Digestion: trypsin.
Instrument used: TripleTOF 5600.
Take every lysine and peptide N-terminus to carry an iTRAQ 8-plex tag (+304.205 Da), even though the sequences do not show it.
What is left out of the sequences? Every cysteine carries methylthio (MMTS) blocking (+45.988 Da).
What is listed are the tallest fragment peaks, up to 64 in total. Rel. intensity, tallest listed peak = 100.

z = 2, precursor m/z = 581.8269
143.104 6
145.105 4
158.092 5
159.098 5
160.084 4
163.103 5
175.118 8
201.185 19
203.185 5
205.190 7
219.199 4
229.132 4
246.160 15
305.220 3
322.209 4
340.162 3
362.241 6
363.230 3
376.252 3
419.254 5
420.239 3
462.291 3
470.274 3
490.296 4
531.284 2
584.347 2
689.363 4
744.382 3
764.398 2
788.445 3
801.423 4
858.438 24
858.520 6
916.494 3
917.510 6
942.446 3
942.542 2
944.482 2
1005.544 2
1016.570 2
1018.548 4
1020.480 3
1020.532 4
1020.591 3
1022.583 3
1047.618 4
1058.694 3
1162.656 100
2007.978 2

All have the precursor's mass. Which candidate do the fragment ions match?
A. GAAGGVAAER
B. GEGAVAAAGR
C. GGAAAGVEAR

Answer: C

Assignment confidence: 0.99
Annotation:
ion	m/z
y1-NH3	158.09
y1	175.12
y2-NH3	229.13
y2	246.16
b2	419.25
a3	462.29
b3	490.30
y5	531.28
b7	788.45
y9	801.42
b8	917.51